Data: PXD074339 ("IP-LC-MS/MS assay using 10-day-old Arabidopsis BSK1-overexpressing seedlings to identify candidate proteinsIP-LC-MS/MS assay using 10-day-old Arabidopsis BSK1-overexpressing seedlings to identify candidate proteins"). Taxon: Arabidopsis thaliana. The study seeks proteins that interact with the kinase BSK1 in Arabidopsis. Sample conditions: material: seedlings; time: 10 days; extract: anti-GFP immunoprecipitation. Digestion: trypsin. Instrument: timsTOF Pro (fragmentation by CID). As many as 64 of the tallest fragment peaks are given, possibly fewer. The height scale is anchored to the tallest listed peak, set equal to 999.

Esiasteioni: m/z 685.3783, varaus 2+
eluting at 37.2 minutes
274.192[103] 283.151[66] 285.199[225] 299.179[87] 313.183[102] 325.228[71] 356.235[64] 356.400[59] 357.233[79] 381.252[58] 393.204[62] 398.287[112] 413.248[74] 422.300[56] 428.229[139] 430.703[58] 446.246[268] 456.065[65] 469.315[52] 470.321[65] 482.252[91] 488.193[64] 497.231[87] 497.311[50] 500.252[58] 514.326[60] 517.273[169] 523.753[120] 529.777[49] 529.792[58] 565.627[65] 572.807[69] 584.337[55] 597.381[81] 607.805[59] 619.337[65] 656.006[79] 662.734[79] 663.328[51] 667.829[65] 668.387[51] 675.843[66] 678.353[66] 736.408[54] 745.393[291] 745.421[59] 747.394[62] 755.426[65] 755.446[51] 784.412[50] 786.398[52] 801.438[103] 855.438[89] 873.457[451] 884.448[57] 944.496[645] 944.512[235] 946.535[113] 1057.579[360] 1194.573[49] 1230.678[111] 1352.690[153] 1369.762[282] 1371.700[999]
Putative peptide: AAGIIAQEVAGDVR [very likely, 90%]
PTMs: none
Molecular formula: C58H100N18O20
Error: +4.3 ppm
Matched intensity: 38%
Backbone bonds with an ion: 7 of 13
Measured neutral mass: 1368.742 Da
Specificity: one end was not made by the enzyme
Residues whose order the peaks leave open: A1-I4, E8-V9, G11-D12, V13-R14
Fragment annotation: 274.192 [y2+]; 428.229 [y4-H2O+]; 446.246 [y4+]; 497.311 [b6+]; 500.252 [y5-NH3+]; 517.273 [y5+]; 736.408 [b8-H2O+]; 745.393 [y7+]; 855.438 [y8-H2O+]; 873.457 [y8+]; 944.496 [y9+]; 1057.579 [y10+]; 1369.762 [p+]